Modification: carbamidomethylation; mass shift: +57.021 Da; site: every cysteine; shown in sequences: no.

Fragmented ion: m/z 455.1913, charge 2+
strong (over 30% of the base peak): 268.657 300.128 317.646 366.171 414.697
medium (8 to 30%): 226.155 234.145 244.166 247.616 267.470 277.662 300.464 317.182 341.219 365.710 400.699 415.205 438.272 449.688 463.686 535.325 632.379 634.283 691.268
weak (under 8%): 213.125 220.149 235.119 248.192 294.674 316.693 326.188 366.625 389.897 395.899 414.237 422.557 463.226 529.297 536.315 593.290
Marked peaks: 248.192: y2 | 593.290: y5-H3PO4 | 691.268: y5
First choice: AFM[Oxidation]ES[Phospho]PK[Label:2H(4)]
Certainty: 40%
Measured neutral mass: 908.368 Da

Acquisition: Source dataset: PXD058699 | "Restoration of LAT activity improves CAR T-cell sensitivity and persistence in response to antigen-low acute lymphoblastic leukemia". Organism of origin: Homo sapiens. Conditions of this sample: strain: Jurkat (CD22BBz CAR clone) co-incubated with NALM6; material: cells; time: 15 min co-incubation; extract: phosphopeptides (TiO2 and Fe-NTA enrichment); fraction: high pH fraction 11. For digestion, trypsin was used. Data were collected with HCD fragmentation on Q Exactive HF-X.